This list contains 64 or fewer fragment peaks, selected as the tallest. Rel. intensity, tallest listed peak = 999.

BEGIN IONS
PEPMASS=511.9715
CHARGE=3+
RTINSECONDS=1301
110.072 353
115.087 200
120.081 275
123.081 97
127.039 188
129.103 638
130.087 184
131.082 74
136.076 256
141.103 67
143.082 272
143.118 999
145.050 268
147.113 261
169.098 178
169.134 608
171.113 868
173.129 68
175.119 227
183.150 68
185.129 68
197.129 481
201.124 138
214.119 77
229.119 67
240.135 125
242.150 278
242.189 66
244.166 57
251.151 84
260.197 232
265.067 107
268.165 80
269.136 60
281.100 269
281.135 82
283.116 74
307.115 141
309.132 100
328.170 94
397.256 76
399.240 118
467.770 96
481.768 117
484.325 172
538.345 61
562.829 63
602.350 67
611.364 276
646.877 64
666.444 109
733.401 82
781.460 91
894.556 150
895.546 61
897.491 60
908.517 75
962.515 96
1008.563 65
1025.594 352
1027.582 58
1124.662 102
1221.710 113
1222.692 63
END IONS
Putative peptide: VAAAPVMLDRLHLK (firm)
Elemental formula: C69H120N20O17S
Intensity explained: 69%
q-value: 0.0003
Organism: Nitrospira moscoviensis
Neutral mass: 1532.893 Da
Order not fixed by the main ion series: V1-A2, R10-L11
Matched peaks: 110.07 = imm. H | 115.09 = AA-CO internal | 129.10 = y1-H2O+ | 130.09 = y1-NH3+ | 141.10 = AP-CO internal | 143.08 = AA internal | 143.12 = a2+ | 147.11 = y1+ | 169.10 = AP internal | 169.13 = PV-CO internal | 171.11 = b2+ | 197.13 = PV internal | 201.12 = LD-CO internal | 214.12 = AAA internal | 229.12 = LD internal | 240.14 = AAP internal | 242.15 = b3+ | 242.19 = y2-H2O+ | 251.15 = LH internal | 260.20 = y2+ | 268.17 = APV internal | 328.17 = PVM internal | 397.26 = y3+ | 562.83 = y9++ | 602.35 = y10-H2O++ | 611.36 = y10++ | 646.88 = y11++ | 666.44 = y5+ | 781.46 = y6+ | 894.56 = y7+ | 1008.56 = y8-NH3+ | 1025.59 = y8+ | 1124.66 = y9+ | 1221.71 = y10+

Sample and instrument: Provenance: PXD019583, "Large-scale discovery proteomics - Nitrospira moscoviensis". Source species: Nitrospira moscoviensis. Sample conditions: strain: M-1; genome: NZ_CP011801.1; material: cells; medium: NOB mineral salts medium with nitrite; setting: membrane bioreactor, steady state; extract: membrane protein fraction (DDM solubilised). Digested with trypsin. Acquisition instrument: Q Exactive.